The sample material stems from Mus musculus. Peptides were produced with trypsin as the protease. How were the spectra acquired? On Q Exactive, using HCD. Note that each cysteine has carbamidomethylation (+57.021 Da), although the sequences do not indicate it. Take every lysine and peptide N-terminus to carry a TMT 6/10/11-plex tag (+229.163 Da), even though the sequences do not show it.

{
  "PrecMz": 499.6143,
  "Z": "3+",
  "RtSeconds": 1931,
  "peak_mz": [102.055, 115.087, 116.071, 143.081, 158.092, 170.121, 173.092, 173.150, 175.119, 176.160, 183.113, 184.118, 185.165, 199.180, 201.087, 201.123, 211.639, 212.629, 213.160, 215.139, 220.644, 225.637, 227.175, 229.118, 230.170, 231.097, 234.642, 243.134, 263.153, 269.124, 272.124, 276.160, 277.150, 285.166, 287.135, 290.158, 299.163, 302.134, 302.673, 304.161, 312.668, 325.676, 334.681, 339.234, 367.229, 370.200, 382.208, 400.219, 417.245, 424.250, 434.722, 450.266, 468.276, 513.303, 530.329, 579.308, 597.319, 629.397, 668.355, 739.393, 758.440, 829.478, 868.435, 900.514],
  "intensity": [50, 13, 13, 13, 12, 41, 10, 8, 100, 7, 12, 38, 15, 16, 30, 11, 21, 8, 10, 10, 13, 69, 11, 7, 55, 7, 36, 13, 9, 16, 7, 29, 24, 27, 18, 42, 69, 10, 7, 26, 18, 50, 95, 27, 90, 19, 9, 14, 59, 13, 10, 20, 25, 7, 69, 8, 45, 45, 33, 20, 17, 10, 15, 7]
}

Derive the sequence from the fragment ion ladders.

Precursor at m/z 499.6143 and 3+, hence neutral mass 1495.821 Da.

y series from the C-terminal end, starting value H2O + H+ (19.018):
y1 175.119: +156.101 = R
y2 304.161: +129.042 = E
y3 417.245: +113.084 = L/I
y4 530.329: +113.084 = L/I
y5 629.397: +99.068 = V
y6 758.440: +129.043 = E
y7 829.478: +71.038 = A
y8 900.514: +71.036 = A
Delta mass, final y ion to intact peptide (MH+): 596.31 = unidentified residues

b ladder, starting at 1.007 for a proton, read from the N-terminus:
b1 367.229: +366.222 = H with the terminal +229.16
b2 468.276: +101.047 = T
b3 597.319: +129.043 = E
b4 668.355: +71.036 = A
b5 739.393: +71.038 = A
b6 868.435: +129.042 = E

The match is HTEAAEVLLER (calculated mass 1495.820 Da). Note that the steps do not separate L from I.

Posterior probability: 99%
Fragment matches: 175.119 [y1], 304.161 [y2], 417.245 [y3], 530.329 [y4], 629.397 [y5], 758.440 [y6], 829.478 [y7], 900.514 [y8], 367.229 [b1], 184.118 [b1++], 468.276 [b2], 234.642 [b2++], 597.319 [b3], 299.163 [b3++], 668.355 [b4], 334.681 [b4++], 739.393 [b5], 370.200 [b5++], 868.435 [b6], 434.722 [b6++], 158.092 [y1-NH3], 287.135 [y2-NH3], 400.219 [y3-NH3], 513.303 [y4-NH3], 450.266 [b2-H2O], 225.637 [b2-H2O++], 579.308 [b3-H2O], 290.158 [b3-H2O++], 325.676 [b4-H2O++], 339.234 [a1], 115.087 [int AA-CO], 143.081 [int AA], 173.092 [int EA-CO], 185.165 [int VL-CO], 199.180 [int LL-CO], 201.087 [int EA], 201.123 [int EV-CO], 213.160 [int VL], 215.139 [int LE-CO], 227.175 [int LL], 229.118 [int EV], 231.097 [int TE], 243.134 [int LE], 272.124 [int EAA], 302.134 [int TEA], 102.055 [E immonium], 230.170 [whole tag]